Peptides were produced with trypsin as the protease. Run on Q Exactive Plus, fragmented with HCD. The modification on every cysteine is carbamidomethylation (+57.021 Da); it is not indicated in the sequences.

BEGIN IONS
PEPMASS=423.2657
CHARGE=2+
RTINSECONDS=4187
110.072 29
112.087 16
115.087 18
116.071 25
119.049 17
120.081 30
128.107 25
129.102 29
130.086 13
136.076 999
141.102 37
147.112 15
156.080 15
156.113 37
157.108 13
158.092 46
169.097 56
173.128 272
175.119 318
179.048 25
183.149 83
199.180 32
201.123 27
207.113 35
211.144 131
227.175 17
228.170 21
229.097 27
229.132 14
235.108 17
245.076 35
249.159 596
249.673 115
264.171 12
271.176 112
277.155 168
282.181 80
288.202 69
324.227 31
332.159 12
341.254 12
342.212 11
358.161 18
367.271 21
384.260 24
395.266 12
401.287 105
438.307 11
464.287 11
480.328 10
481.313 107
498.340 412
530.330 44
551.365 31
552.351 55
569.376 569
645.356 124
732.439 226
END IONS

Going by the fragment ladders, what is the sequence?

For precursor m/z 423.2657 and charge 2+: neutral mass 844.517 Da.

Reading from the C-terminal end, the y series starts at water plus a proton (19.018):
y1 175.119: +156.101 = R
y2 288.202: +113.083 = L/I
y3 401.287: +113.085 = L/I
y4 498.340: +97.053 = P
y5 569.376: +71.036 = A
y6 732.439: +163.063 = Y
From the end of the y ladder to the whole peptide (MH+): 113.09 = L/I

Peptide matched to the spectrum: LYAPLIR, computed mass 844.517 Da. These steps cannot tell L from I.

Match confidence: 0.99
Peak assignments: 112.087 -> R-NH3 immonium | 136.076 -> Y immonium | 141.102 -> int. AP-CO | 157.108 -> y1-H2O | 158.092 -> y1-NH3 | 169.097 -> int. AP | 175.119 -> y1 | 183.149 -> int. PL-CO | 199.180 -> int. LI-CO | 207.113 -> int. YA-CO | 211.144 -> int. PL | 227.175 -> int. LI | 235.108 -> int. YA | 249.159 -> a2 | 249.673 -> y4++ | 271.176 -> y2-NH3 | 277.155 -> b2 | 282.181 -> int. APL | 288.202 -> y2 | 324.227 -> int. PLI | 332.159 -> int. YAP | 384.260 -> y3-NH3 | 395.266 -> int. APLI | 401.287 -> y3 | 480.328 -> y4-H2O | 481.313 -> y4-NH3 | 498.340 -> y4 | 552.351 -> y5-NH3 | 569.376 -> y5 | 732.439 -> y6